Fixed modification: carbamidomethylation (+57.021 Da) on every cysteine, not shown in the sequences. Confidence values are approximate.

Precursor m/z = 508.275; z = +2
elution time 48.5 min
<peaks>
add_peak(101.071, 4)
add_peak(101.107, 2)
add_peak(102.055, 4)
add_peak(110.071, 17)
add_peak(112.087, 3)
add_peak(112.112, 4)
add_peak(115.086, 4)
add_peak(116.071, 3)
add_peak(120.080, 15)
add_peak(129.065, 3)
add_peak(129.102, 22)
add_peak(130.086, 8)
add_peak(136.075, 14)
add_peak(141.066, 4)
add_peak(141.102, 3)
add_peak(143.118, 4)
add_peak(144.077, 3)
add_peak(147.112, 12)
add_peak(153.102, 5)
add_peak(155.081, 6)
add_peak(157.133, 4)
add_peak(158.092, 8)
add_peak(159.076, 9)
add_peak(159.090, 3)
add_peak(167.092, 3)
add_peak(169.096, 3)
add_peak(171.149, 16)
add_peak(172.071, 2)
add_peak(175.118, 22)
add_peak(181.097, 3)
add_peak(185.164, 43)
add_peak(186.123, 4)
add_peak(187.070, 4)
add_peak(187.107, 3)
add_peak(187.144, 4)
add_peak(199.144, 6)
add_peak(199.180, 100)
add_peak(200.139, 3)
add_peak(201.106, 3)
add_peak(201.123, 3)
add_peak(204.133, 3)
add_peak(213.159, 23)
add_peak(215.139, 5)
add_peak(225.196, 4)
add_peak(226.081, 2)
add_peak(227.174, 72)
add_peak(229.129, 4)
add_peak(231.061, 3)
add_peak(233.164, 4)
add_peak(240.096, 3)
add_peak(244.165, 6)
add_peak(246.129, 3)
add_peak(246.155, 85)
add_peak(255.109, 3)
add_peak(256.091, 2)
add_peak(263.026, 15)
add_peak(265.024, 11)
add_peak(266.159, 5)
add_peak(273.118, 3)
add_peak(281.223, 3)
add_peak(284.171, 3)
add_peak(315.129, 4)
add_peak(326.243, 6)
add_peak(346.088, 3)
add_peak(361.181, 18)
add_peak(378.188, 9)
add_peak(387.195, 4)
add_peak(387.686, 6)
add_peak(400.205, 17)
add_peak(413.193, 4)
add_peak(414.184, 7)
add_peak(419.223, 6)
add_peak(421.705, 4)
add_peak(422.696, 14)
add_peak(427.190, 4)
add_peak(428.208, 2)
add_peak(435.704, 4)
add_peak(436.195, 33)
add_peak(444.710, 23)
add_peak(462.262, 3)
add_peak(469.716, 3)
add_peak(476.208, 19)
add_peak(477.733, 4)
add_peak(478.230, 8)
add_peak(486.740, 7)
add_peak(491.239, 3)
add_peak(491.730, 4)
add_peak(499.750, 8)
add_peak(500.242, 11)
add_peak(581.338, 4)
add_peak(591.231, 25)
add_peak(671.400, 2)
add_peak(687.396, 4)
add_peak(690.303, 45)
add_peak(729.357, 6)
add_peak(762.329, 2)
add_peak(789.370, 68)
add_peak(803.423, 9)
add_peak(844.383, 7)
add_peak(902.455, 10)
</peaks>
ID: ILVVDDDAR 99%
Modified residues: none
Molecular formula: C43H74N12O16
Theoretical neutral mass: 1014.5346 Da
Matched intensity: 55%
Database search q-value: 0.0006
Order not fixed by the main ion series: none
What each peak is: 175.118 is y1, 246.155 is y2, 361.181 is y3, 476.208 is y4, 591.231 is y5, 690.303 is y6, 789.370 is y7, 902.455 is y8, 227.174 is b2, 326.243 is b3, 158.092 is y1-17, 229.129 is y2-17, 199.180 is a2, 159.076 is internal DA-28, 171.149 is internal VV-28, 185.164 is internal LV-28, 187.070 is internal DA, 199.144 is internal VV, 213.159 is internal LV, 231.061 is internal DD, 346.088 is internal DDD, 112.087 is imm. R-17

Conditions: The peptides result from digestion with trypsin. Instrument: Q Exactive (fragmentation by HCD).